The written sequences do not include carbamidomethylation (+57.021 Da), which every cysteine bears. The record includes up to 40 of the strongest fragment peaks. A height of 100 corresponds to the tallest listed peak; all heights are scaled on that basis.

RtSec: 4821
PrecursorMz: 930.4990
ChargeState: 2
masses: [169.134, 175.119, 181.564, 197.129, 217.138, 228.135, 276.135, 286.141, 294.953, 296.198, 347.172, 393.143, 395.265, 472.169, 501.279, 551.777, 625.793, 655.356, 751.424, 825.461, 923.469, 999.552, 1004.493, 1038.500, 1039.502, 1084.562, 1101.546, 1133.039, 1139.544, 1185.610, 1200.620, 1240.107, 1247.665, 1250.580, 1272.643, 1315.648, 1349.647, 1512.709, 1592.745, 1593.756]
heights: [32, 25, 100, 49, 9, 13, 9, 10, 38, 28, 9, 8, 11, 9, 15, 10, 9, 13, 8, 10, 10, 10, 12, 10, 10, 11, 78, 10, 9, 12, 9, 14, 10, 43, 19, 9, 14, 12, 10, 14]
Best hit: EQLEITFSK[Acetyl]LPDLER
Probability correct: 60%
Peak labels: {"y1": 175.119, "y8": 999.552, "y10": 1247.665, "b9-NH3": 1101.546}

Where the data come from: organism=Saccharomyces cerevisiae. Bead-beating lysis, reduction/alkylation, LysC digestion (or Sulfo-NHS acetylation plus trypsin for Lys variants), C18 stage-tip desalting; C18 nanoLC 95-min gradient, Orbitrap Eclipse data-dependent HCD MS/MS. Recorded for this sample: material: cells; medium: medium lacking leucine and uracil. Protease for the digest: trypsin. Mass spectrometer Orbitrap Eclipse, fragmentation HCD.